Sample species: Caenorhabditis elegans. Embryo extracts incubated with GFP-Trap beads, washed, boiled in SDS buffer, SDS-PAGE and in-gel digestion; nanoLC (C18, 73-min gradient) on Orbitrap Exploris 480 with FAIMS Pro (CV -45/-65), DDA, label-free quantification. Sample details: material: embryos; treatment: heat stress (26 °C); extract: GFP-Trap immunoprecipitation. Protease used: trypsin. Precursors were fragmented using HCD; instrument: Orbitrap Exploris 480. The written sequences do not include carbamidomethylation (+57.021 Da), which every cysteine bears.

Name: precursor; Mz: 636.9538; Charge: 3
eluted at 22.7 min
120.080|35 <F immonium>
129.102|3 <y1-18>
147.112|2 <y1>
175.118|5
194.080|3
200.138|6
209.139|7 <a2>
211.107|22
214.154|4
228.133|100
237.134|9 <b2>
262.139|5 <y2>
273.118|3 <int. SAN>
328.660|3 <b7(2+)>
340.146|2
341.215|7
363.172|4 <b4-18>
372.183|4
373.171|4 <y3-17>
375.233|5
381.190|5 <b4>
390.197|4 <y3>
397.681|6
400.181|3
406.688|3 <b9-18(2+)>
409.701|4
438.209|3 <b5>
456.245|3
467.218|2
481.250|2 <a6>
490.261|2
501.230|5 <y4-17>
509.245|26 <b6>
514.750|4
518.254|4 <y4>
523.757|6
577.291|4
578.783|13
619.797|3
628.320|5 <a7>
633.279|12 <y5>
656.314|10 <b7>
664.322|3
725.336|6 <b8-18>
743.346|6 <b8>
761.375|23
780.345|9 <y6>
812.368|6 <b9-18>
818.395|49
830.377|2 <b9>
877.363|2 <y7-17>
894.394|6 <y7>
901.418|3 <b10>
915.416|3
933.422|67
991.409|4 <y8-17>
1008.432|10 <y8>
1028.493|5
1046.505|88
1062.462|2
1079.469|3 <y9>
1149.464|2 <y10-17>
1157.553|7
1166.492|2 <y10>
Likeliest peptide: HVSGGAFSSANNFDQQDK
How sure: confident
Also possible: none close
Modifications: none
Chemical formula: C80H117N25O30
Precursor mass error: -0.1 ppm
Intensity explained: 32%
From protein: ATP-dependent RNA helicase glh-4 (glh-4, O76743)
Position in protein: 149-166
Order taken from the database: H1-V2, S3-G4